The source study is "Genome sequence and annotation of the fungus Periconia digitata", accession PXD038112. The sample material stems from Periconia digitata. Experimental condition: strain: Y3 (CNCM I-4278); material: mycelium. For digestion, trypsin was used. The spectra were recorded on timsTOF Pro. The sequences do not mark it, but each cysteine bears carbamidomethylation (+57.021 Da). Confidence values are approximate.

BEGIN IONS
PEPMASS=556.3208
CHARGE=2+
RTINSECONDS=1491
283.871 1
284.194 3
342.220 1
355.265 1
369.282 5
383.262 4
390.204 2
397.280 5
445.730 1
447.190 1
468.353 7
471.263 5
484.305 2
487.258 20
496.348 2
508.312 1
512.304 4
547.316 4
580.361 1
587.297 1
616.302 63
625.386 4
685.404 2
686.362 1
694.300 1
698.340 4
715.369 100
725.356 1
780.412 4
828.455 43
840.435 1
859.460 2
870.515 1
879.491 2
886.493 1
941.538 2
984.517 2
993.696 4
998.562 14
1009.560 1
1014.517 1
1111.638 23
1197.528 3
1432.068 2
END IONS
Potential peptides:
1. IGLIVEGSPAR - 99%
Modified residues: none
Formula: C49H86N14O15
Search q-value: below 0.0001
Protein match: Aminomethyltransferase (PDIGIT_LOCUS7318, A0A9W4UDL8)
Neutral mass: 1110.627 Da
Order taken from the database: G7-R11
Peak labels:
y5: 487.258
y6 +E: 616.302
y7 +V: 715.369
y8 +I: 828.455
y9 +L: 941.538
y10 +G: 998.562
b3 +IGL: 284.194
b4 +I: 397.280
b5 +V: 496.348
b6 +E: 625.386
y7-NH3: 698.340
a4: 369.282
a5: 468.353
parent-H2O++: 547.316
parent: 1111.638
GLIV internal: 383.262